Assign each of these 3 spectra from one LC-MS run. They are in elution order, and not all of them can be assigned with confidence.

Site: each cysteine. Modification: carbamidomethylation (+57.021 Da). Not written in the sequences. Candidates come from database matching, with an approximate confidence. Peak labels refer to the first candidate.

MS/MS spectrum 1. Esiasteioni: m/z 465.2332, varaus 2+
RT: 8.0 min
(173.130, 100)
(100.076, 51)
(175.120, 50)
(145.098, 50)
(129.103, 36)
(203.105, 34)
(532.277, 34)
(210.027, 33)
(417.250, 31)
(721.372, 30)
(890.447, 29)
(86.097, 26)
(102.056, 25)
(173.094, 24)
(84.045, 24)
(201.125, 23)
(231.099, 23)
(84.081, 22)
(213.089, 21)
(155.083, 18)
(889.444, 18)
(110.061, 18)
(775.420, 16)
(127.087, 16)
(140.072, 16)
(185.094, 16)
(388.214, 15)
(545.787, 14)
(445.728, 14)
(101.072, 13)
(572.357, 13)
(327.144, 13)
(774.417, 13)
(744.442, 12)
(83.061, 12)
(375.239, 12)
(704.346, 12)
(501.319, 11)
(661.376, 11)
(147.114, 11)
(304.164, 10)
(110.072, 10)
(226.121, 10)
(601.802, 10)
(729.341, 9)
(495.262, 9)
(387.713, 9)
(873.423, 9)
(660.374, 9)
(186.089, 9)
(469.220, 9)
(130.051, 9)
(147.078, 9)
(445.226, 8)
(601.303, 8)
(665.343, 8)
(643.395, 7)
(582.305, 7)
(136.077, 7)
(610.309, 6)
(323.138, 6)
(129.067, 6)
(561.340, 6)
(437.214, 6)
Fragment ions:
173.130  a2
86.097  imm L/I
201.125  b2
327.144  y3
110.072  imm H
729.341  y7
469.220  y5
665.343  y7-CH4SO
582.305  y6
Suggested sequence: TVM(ox)IAAHGN (confidence 80%)

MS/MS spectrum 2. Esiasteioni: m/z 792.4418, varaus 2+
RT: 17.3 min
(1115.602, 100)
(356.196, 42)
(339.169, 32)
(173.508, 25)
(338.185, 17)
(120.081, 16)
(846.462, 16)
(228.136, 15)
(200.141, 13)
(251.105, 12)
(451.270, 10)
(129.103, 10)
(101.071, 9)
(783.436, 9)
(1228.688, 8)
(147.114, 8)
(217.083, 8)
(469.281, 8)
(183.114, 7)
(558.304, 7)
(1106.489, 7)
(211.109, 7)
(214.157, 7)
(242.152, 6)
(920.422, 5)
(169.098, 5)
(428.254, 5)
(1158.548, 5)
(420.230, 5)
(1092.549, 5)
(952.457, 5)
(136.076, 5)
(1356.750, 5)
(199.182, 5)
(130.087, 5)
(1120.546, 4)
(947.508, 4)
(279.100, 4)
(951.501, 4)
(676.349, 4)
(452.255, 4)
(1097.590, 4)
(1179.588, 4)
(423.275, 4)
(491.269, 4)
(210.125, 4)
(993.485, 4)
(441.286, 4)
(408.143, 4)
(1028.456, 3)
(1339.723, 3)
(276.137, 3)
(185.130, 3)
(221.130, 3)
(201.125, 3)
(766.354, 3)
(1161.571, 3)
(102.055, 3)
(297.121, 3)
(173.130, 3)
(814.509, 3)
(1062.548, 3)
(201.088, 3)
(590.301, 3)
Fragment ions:
1115.602  y11
356.196  b3
339.169  b3-NH3
338.185  b3-H2O
846.462  y8
228.136  b2
200.141  a2
451.270  b4-H2O
129.103  y1-H2O
101.071  a1
783.436  precursor-H2O++
1228.688  y12
147.114  y1
469.281  b4
558.304  y11++
211.109  b2-NH3
214.157  QI-CO internal
242.152  QI internal
169.098  PA internal
1356.750  y13
130.087  y1-NH3
947.508  y9
452.255  b4-NH3
1097.590  y11-H2O
210.125  b2-H2O
441.286  a4
1339.723  y13-NH3
201.125  y2-NH3
102.055  imm E
Suggested sequence: QVQIPATPTSLETAK (confidence 90%)
Precursor error: +7.8 ppm | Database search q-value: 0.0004 | Species: Saccharomyces cerevisiae

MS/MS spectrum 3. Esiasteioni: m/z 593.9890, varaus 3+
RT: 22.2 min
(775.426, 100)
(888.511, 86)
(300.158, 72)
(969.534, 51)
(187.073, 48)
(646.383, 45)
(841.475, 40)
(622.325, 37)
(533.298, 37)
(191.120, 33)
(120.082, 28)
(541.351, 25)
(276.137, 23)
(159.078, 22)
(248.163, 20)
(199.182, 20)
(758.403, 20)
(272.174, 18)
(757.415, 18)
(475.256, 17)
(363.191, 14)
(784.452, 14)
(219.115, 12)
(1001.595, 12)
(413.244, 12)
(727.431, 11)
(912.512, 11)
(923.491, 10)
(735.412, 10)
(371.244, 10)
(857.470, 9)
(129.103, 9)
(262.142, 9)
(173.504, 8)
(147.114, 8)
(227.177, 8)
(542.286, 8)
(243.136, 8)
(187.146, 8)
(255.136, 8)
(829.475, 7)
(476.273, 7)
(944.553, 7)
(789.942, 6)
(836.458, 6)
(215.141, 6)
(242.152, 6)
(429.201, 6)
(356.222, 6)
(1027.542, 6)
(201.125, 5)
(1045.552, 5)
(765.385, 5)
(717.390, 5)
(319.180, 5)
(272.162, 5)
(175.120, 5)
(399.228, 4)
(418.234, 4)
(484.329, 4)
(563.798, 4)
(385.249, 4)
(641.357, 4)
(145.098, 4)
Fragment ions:
622.325  y6
120.082  imm F
758.403  b7
475.256  y5
923.491  y9
735.412  y7
857.470  b8
129.103  y1-H2O
262.142  y2
147.114  y1
829.475  a8
789.942  y15++
836.458  y8
1027.542  b10-H2O
1045.552  b10
418.234  y4
Suggested sequence: NSVRPFGVSTIFGGVDK (confidence 99%)
Precursor error: +7.7 ppm | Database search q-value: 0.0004 | Species: Saccharomyces cerevisiae

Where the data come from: Organism of origin: Saccharomyces cerevisiae. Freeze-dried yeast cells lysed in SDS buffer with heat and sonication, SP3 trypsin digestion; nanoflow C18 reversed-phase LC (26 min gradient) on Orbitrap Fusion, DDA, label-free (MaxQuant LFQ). The sample: method: nano C18 LC, Orbitrap Fusion DDA, label-free. Digested with trypsin. Fragmentation method: HCD.